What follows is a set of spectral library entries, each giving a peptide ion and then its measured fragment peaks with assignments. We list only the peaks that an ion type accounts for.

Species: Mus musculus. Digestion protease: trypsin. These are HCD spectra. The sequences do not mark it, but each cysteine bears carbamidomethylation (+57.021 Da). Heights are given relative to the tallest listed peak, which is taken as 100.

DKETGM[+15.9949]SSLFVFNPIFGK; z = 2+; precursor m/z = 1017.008
	147.112 23 y1+
	183.148 22 PI-CO internal
	204.134 38 y2+
	211.144 16 PI internal
	226.118 26 b2-H2O+
	244.129 20 b2+
	351.201 94 y3+
	355.160 22 b3-H2O+
	373.168 26 b3+
	474.218 18 b4+
	561.338 100 y5+
	614.279 26 b6-CH4SO+
	675.381 29 y6+
	736.835 11 b13++
	737.343 14 b13++ 13C
	822.450 44 y7+
	921.519 32 y8+
	959.480 11 y17++
	965.431 16 b9+
	985.005 66 precursor-CH4SO++
	1007.993 24 precursor-H2O++
	1008.492 38 precursor-NH3++
	1068.584 41 y9+
	1112.481 23 b10+
	1147.553 13 b11-CH4SO+
	1181.663 19 y10+
	1193.551 10 b11-H2O+
	1211.557 30 b11+
	1268.689 13 y11+
	1355.742 30 y12+
	1358.629 20 b12+
	1455.646 10 b13-NH3+
	1495.781 11 y14-CH4SO+
	1559.784 14 y14+
	1660.826 23 y15+
	1789.868 12 y16+
Estimated confidence: almost certain

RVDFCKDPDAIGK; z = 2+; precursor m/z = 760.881
	129.102 25 y1-H2O+
	130.086 8 y1-NH3+
	147.112 15 y1+
	186.124 8 y2-H2O+
	204.134 45 y2+
	213.087 6 DP internal
	284.123 15 PDA internal
	317.218 20 y3+
	371.201 25 b3+
	388.254 24 y4+
	397.209 6 PDAI internal
	518.271 5 b4+
	567.257 10 b9++
	600.334 74 y6+
	602.773 36 b10++
	650.810 5 b11-NH3++
	659.317 37 b11++
	678.308 8 b5+
	687.827 5 b12++
	751.872 24 precursor-H2O++
	752.368 28 precursor-NH3++
	806.399 12 b6+
	921.422 100 b7+
	1133.498 23 b9+
	1150.547 11 y10+
	1204.542 13 b10+
	1289.635 5 a11+
	1317.617 15 b11+
Estimated confidence: almost certain